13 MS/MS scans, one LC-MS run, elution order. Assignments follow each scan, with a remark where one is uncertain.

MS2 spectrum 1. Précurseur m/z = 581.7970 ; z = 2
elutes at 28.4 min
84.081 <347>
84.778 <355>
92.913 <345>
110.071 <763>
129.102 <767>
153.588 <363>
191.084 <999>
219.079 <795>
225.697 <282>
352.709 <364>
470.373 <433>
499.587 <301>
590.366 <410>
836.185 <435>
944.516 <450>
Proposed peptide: M[Oxidation]ATEVFHALK
Chance of being right: 0.60
Peak labels: imm(K-NH3) (84.081) | imm(H) (110.071) | y1-H2O (129.102) | a2 (191.084) | b2 (219.079) | y8 (944.516)

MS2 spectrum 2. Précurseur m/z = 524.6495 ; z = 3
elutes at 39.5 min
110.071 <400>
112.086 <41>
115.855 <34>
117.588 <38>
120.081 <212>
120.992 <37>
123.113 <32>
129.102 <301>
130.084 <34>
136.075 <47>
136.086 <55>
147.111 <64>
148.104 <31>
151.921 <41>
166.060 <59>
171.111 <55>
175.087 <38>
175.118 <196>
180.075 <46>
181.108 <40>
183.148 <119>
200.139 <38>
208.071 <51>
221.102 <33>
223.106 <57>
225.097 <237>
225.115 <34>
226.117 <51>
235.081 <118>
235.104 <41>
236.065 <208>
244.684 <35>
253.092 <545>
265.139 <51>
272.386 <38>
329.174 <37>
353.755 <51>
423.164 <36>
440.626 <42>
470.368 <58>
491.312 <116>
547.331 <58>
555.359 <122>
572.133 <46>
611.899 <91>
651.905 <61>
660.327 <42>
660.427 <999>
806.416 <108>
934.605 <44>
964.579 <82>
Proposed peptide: DHPLKPLRVEVLR
Chance of being right: 0.90
Peak labels: imm(H) (110.071) | imm(R-NH3) (112.086) | y1 (175.118) | a2 (225.097) | b2-H2O (235.081) | b2 (253.092) | y8++ (491.312) | y9++ (555.359) | y10++ (611.899) | y11++ (660.427)

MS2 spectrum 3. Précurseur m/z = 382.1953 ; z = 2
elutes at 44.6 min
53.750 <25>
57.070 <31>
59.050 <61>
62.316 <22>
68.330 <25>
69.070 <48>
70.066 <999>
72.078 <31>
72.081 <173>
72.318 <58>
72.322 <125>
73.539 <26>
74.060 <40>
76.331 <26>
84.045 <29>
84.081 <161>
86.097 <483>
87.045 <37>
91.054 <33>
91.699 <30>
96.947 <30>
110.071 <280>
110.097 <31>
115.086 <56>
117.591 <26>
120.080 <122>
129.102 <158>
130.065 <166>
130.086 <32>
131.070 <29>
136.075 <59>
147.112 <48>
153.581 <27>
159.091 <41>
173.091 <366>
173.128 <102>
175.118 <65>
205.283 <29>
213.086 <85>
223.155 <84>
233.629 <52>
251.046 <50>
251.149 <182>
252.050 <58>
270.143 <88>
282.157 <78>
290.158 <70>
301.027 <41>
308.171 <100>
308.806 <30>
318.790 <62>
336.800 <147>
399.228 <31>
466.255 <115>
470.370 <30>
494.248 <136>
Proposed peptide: HLGWPPG
Chance of being right: 0.95
Peak labels: imm(P) (70.066) | imm(L/I) (86.097) | imm(H) (110.071) | imm(W) (159.091) | y2 (173.091) | a2 (223.155) | b2 (251.149) | y3 (270.143) | b3-H2O (290.158) | b3 (308.171) | a4 (466.255) | b4 (494.248)

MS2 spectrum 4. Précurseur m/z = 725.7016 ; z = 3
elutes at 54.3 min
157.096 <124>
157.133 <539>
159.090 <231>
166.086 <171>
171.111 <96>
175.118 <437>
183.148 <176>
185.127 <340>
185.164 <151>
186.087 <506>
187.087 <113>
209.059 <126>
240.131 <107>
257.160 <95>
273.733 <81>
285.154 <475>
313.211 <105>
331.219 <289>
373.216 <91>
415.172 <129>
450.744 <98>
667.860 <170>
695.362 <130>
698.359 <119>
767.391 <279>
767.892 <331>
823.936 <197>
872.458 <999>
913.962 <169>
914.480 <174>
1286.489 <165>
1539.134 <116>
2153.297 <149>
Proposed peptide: ANVM[Oxidation]PLGSGALAGSNYPIDRR
Chance of being right: 0.90
Peak labels: int. AL-CO (157.133) | int. LG (171.111) | y1 (175.118) | int. AL (185.127) | b2 (186.087) | a3 (257.160) | b3 (285.154) | y2-H2O (313.211) | y2 (331.219) | y13++ (695.362) | y15++ (767.391) | y15++ isotope (767.892) | y16++ (823.936) | y17++ (872.458)

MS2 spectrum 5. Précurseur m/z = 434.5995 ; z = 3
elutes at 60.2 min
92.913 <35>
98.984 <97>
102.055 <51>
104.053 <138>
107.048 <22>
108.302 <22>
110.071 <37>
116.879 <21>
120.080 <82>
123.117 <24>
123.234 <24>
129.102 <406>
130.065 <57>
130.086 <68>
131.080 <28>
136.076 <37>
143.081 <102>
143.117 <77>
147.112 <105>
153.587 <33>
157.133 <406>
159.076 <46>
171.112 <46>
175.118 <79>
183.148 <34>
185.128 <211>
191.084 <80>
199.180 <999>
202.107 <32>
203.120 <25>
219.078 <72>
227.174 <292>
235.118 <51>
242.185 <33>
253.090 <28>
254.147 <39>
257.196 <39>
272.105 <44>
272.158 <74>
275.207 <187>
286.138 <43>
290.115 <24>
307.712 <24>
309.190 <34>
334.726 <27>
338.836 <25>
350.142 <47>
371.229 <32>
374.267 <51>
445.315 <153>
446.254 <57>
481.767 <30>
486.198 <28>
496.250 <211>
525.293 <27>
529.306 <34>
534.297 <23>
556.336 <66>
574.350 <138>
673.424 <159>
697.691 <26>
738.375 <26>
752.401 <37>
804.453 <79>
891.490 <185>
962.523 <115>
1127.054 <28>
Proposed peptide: LILASMVEGIKK
Chance of being right: 0.99
Peak labels: imm(E) (102.055) | imm(M) (104.053) | y1-H2O (129.102) | y1-NH3 (130.086) | int. AS-CO (131.080) | int. GI-CO (143.117) | y1 (147.112) | int. LA-CO (157.133) | int. AS (159.076) | int. GI (171.112) | int. LA (185.128) | int. SM-CO (191.084) | a2 (199.180) | int. SM (219.078) | b2 (227.174) | int. IK (242.185) | int. LAS-H2O (254.147) | y2-H2O (257.196) | int. ASM-H2O (272.105) | int. LAS (272.158) | y2 (275.207) | int. VEG (286.138) | int. ASM (290.115) | y4 (445.315) | y8++ (446.254) | y9++ (481.767) | y10-H2O++ (529.306) | y5-H2O (556.336) | y5 (574.350) | y6 (673.424) | y7 (804.453) | y8 (891.490) | y9 (962.523)

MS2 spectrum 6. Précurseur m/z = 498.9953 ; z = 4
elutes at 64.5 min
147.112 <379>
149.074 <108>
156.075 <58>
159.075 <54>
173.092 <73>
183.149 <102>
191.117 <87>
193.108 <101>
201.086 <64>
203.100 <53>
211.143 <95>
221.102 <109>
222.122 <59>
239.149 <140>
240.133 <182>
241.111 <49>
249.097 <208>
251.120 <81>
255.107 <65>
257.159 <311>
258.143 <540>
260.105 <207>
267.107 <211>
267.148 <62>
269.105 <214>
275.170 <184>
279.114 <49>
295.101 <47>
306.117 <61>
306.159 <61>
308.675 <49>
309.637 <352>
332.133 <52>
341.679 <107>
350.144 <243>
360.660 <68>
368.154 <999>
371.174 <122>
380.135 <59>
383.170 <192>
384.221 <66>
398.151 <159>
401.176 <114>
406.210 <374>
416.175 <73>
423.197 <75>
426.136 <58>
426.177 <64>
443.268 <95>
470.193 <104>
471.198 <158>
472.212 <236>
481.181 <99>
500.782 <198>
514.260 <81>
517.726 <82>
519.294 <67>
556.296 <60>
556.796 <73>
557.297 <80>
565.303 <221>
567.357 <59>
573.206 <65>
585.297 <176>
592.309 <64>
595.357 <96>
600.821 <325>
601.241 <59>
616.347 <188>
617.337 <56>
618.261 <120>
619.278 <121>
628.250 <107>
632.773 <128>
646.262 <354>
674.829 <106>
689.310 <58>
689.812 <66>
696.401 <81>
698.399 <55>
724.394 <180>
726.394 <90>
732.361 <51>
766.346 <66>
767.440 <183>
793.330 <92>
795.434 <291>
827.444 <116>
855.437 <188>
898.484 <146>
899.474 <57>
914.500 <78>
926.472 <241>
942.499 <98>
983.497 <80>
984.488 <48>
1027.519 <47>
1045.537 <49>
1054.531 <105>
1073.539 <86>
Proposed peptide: TEHMFFAEDRIPIMQK
Chance of being right: 0.99
Peak labels: y1 (147.112) | a2 (203.100) | y2-H2O (257.159) | y2-NH3 (258.143) | y2 (275.170) | y5++ (308.675) | b3-H2O (350.144) | b3 (368.154) | int. EDR (401.176) | y3 (406.210) | int. HMF (416.175) | y7++ (443.268) | int. AEDR (472.212) | b4-H2O (481.181) | y8++ (500.782) | int. EDRI (514.260) | y4 (519.294) | y9-H2O++ (556.296) | y9-H2O++ isotope (556.796) | y9-H2O++ 2nd isotope (557.297) | y9++ (565.303) | y10-NH3++ (592.309) | y10++ (600.821) | y5 (616.347) | b5-H2O (628.250) | b10++ (632.773) | b5 (646.262) | b11++ (689.310) | b11++ isotope (689.812) | b6 (793.330)

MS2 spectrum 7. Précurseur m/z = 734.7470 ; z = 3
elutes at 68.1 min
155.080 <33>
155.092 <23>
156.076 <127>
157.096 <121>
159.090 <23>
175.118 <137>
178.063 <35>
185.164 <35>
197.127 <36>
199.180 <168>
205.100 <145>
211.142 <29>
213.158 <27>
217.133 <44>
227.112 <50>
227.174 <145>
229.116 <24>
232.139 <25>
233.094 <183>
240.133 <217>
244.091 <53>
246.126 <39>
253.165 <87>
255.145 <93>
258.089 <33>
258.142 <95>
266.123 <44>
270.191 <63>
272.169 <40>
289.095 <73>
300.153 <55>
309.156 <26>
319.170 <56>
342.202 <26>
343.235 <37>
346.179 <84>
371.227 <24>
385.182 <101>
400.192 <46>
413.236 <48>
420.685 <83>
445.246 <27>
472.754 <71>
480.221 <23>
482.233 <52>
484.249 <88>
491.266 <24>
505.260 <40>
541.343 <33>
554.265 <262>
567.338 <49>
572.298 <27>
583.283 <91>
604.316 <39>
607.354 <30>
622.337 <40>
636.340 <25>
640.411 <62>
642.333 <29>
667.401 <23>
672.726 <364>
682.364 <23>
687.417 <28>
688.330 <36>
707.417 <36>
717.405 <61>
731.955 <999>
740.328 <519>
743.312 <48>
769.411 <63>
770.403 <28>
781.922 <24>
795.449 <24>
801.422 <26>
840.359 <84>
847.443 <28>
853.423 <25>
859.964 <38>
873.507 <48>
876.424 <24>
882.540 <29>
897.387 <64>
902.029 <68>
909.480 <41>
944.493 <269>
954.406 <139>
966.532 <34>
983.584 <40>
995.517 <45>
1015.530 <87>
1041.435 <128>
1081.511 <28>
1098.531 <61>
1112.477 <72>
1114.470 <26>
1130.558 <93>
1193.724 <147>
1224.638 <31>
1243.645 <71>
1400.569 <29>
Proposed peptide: ADGRGPADIRPITIEVGVLPR
Chance of being right: 0.99
Peak labels: y1 (175.118) | b3 (244.091) | y2-NH3 (255.145) | y2 (272.169) | int. ADI (300.153) | int. IEV (342.202) | b4 (400.192) | b10++ (505.260) | y5 (541.343) | b6 (554.265) | y6 (640.411) | y19+++ (672.726) | b14++ (717.405) | y13++ (731.955) | b8 (740.328) | b15++ (781.922) | b9 (853.423) | b17++ (859.964) | y16++ (873.507) | y8 (882.540) | y17++ (902.029) | b18++ (909.480) | y9 (983.584) | y11 (1193.724)

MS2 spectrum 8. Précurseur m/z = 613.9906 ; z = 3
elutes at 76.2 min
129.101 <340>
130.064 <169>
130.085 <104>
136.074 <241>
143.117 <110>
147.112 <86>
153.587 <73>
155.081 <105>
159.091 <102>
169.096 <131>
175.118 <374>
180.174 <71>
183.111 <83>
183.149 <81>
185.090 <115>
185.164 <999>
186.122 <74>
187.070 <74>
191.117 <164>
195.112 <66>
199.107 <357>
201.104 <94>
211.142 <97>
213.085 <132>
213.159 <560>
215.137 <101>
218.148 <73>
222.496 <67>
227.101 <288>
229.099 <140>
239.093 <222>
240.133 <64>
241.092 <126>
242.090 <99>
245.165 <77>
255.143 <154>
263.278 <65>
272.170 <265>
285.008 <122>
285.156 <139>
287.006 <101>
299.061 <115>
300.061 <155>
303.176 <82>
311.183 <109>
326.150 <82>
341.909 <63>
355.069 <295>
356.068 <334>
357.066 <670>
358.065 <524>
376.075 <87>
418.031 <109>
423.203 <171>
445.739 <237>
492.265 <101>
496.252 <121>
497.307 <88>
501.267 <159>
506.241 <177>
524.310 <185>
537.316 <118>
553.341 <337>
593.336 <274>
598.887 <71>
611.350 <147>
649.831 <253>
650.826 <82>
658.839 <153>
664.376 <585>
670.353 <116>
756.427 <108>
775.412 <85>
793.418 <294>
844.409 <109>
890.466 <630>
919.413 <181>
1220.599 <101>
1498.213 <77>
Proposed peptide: VLVDPPPMTPEAGTFIR
Chance of being right: 0.90
Peak labels: y1 (175.118) | a2 (185.164) | b2 (213.159) | int. PPM (326.150) | int. PPPM (423.203) | y8++ (445.739) | b5 (524.310) | y5 (593.336) | y12-H2O++ (649.831) | y12++ (658.839) | y6 (664.376) | y7-H2O (775.412) | y7 (793.418) | y8 (890.466)

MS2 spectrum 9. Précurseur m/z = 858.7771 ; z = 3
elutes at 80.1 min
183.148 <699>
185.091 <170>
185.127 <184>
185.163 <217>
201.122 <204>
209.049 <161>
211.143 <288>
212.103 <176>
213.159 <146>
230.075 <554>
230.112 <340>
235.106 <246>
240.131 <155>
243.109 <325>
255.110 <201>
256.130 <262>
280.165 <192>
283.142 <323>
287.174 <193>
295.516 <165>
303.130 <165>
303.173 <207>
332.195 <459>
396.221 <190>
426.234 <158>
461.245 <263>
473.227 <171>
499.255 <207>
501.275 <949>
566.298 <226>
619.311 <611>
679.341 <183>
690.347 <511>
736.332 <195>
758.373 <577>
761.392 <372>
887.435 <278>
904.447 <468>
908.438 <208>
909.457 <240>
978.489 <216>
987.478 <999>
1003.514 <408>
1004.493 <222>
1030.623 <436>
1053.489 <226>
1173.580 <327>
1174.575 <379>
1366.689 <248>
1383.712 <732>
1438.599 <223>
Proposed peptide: ALFYAASPAVAEPLSVTQQEPAASR
Chance of being right: 0.90
Peak labels: b2 (185.127) | int. AAS-H2O (212.103) | int. AAS (230.112) | int. PAA (240.131) | b3 (332.195) | y5 (501.275) | b5 (566.298) | y7 (758.373) | y9 (987.478) | y11 (1173.580) | y11 isotope (1174.575) | y13-NH3 (1366.689) | y13 (1383.712)

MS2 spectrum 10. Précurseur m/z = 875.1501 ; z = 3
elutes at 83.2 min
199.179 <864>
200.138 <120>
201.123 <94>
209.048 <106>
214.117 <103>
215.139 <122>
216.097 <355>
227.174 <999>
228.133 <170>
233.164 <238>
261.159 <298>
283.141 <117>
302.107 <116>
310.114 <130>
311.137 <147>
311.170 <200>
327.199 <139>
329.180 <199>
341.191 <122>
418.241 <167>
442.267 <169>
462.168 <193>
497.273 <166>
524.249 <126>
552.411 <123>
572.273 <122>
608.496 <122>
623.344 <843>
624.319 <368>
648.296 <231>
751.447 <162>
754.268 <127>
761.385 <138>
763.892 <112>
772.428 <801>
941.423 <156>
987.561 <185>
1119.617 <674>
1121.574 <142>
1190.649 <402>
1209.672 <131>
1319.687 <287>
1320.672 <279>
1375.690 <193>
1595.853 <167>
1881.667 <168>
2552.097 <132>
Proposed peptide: ILISQLGGVFYIEAPEAAKPHIEK
Chance of being right: 0.90
Peak labels: a2 (199.179) | int. GGV (214.117) | b2 (227.174) | int. LGG (228.133) | int. ISQ-H2O (311.170) | int. LGGV (327.199) | int. ISQ (329.180) | int. LISQ (442.267) | int. PEAAK (497.273) | y5 (623.344) | y6 (751.447) | y10 (1119.617) | y11 (1190.649) | y12 (1319.687) | y14 (1595.853)

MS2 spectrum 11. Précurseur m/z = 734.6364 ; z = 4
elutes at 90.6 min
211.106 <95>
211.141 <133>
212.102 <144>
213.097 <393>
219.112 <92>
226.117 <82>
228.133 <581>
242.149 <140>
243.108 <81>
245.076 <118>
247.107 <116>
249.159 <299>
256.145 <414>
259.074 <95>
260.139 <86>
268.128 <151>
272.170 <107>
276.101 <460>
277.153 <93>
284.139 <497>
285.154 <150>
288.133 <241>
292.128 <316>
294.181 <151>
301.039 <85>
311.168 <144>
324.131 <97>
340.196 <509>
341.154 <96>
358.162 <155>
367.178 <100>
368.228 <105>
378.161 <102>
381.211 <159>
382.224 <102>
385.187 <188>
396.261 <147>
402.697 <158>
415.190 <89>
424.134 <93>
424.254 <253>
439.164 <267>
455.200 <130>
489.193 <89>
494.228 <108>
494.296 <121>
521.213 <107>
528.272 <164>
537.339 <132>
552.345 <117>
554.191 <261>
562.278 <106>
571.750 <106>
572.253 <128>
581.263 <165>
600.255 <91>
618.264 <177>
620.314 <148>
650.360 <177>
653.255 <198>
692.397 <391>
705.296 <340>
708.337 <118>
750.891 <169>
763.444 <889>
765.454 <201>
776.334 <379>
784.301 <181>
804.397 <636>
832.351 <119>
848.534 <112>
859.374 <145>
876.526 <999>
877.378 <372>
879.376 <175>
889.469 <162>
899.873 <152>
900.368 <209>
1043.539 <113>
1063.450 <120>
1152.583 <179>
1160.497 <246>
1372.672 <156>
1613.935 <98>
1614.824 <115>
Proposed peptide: NLGAYLGLDELYIKNDTVNHPTLSFK
Chance of being right: 0.90
Peak labels: b2-NH3 (211.106) | b2 (228.133) | b3-NH3 (268.128) | y7+++ (277.153) | b3 (285.154) | y2 (294.181) | y3 (381.211) | y4 (494.296) | y6 (692.397) | y13++ (750.891) | y20++ (1152.583) | y12 (1372.672)
Probably mixed in: M[Oxidation]QYDVMIPGGKPVGGLIPWTASYNQGH, 4+, precursor 733.85. Ions: y2 (213.097) | b2 (276.101) | y3 (341.154) | b3 (439.164) | y4 (455.200) | b4 (554.191) | y5 (618.264) | b5 (653.255) | y6 (705.296) | b6 (784.301) | y8 (877.378) | y9 (1063.450)

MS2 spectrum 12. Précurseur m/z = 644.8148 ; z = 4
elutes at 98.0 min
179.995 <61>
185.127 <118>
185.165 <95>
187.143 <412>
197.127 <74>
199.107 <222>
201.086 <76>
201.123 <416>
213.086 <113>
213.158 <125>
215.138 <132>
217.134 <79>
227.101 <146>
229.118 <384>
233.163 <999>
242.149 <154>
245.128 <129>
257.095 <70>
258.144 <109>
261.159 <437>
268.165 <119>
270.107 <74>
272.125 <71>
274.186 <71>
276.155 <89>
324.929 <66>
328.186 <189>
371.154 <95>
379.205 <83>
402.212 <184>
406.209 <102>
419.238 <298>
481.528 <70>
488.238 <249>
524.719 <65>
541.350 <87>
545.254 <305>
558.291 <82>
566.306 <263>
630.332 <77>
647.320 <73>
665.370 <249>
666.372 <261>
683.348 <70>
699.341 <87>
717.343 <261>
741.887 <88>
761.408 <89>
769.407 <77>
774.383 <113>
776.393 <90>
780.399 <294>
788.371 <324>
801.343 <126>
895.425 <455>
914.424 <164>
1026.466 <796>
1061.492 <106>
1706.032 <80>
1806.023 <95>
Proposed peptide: PGLMSADEIFSKAEAAAVAATGPDEK
Chance of being right: 0.90
Peak labels: y2-H2O (258.144) | b3 (268.165) | y2 (276.155) | y4 (488.238) | y5 (545.254) | y7-H2O (699.341) | y7 (717.343) | b15++ (774.383) | y8 (788.371) | b8 (801.343) | b9 (914.424) | b10 (1061.492)

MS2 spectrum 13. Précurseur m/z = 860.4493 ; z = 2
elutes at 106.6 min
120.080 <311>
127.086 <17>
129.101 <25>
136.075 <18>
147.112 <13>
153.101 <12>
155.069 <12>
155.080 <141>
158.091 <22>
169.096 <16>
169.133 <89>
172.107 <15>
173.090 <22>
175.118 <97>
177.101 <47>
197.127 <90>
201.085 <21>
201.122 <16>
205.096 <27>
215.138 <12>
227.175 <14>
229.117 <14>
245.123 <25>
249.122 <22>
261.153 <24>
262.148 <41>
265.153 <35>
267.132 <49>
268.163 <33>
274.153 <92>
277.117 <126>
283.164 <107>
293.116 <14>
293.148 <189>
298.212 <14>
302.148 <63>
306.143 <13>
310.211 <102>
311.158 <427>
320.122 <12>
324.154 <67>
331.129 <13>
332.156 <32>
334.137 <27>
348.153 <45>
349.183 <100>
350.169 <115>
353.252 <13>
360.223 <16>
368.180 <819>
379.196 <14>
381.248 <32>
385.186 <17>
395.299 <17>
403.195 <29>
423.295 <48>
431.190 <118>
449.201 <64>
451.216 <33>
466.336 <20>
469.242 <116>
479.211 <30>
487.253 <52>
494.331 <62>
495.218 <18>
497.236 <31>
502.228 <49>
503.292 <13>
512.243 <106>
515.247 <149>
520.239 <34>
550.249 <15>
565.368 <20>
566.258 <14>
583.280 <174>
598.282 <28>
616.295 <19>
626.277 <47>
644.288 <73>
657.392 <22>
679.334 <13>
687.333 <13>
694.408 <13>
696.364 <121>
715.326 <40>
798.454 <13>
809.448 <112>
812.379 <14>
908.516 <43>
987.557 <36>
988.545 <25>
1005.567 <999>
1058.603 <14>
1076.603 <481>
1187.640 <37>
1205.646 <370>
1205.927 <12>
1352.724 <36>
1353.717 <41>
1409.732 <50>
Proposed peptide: QQGTTQAEREFALLK
Chance of being right: 0.40
Peak labels: imm(F) (120.080) | y1-H2O (129.101) | y1 (147.112) | int. ALL (298.212) | int. EFA (348.153) | y8++ (503.292) | b6-H2O (626.277) | b6 (644.288) | a7 (687.333) | b7 (715.326) | y8-H2O (987.557) | y8-NH3 (988.545) | y8 (1005.567) | y9-H2O (1058.603) | y9 (1076.603) | y10-NH3 (1187.640)

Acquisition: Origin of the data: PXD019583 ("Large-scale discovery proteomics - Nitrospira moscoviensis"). The sample material stems from Nitrospira moscoviensis. Experimental condition: run type: fraction series; strain: M-1; genome: NZ_CP011801.1; material: cells; medium: NOB mineral salts medium with nitrite; setting: membrane bioreactor, steady state; extract: soluble protein fraction, high pH reversed-phase fractionated; fraction: high pH fraction 6. Cleaved with trypsin. MS used: Q Exactive.